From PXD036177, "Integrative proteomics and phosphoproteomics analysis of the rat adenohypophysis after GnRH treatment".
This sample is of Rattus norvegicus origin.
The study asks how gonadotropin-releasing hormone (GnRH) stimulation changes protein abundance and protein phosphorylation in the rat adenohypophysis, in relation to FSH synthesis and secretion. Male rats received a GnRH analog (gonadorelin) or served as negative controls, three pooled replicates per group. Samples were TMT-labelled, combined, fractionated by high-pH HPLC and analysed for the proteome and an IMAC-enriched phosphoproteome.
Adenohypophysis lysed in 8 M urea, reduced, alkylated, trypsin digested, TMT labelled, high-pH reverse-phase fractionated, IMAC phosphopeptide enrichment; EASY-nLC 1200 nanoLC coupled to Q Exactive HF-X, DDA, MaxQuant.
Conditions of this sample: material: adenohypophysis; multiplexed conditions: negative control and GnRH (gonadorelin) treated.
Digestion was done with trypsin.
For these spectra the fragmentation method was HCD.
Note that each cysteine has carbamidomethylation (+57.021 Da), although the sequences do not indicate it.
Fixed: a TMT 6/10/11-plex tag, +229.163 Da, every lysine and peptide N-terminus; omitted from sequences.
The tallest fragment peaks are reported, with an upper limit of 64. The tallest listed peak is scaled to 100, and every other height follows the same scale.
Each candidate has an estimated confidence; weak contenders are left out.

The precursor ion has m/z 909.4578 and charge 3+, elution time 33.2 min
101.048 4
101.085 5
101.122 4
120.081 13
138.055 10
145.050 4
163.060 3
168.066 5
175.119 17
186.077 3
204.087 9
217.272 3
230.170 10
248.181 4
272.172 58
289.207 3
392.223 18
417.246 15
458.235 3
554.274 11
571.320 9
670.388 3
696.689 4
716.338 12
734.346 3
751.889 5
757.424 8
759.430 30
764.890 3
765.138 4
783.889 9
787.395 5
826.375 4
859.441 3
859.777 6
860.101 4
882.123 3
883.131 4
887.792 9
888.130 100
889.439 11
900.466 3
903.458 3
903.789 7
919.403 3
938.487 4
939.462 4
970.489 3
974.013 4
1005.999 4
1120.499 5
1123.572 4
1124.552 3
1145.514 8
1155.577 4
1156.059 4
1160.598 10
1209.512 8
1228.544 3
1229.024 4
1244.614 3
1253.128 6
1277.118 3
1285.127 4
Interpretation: SM(ox)EQVCGGDKPYIAPSDLER - 0.90
PTMs: oxidation on M2
Chemical formula: C110[13C]8H190N28[15N]2O39S2
Theoretical neutral mass: 2725.3457 Da
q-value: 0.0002
Order taken from the database: S1-D9, P11-I13, P15-D17, L18-E19
Peak identities: 175.119 = y1, 417.246 = y3, 787.395 = y7, 1160.598 = y10, 759.430 = y11 2+, 1209.512 = b9, 783.889 = b10 2+, 970.489 = b13 2+, 1005.999 = b14 2+, 1145.514 = b9-CH4SO, 289.207 = a1, 888.130 = prec-CH4SO 3+, 903.458 = prec-H2O 3+, 903.789 = prec-NH3 3+, 230.170 = tag ion